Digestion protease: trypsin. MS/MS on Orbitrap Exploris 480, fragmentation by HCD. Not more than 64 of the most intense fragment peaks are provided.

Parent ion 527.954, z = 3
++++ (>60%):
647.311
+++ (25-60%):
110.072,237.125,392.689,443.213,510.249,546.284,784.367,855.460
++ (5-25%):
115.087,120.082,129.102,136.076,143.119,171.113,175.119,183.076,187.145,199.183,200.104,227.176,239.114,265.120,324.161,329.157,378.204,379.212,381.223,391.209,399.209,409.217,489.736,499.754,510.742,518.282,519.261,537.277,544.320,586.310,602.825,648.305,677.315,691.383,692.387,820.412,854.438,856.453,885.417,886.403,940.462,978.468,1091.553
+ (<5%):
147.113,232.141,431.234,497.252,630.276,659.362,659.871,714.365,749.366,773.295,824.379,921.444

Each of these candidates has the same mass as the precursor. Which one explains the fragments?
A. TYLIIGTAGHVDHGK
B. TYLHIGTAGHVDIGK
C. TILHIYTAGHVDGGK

A.

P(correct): 99%
Labelled peaks: [(147.113, "y1+"), (749.366, "y7+"), (820.412, "y8+"), (921.444, "y9+"), (978.468, "y10+"), (489.736, "y10++"), (1091.553, "y11+"), (546.284, "y11++"), (602.825, "y12++"), (659.362, "y13++"), (265.120, "b2+"), (378.204, "b3+"), (129.102, "y1-H2O+"), (324.161, "y3-NH3+"), (537.277, "y5-H2O+"), (237.125, "a2+"), (110.072, "imm H"), (136.076, "imm Y")]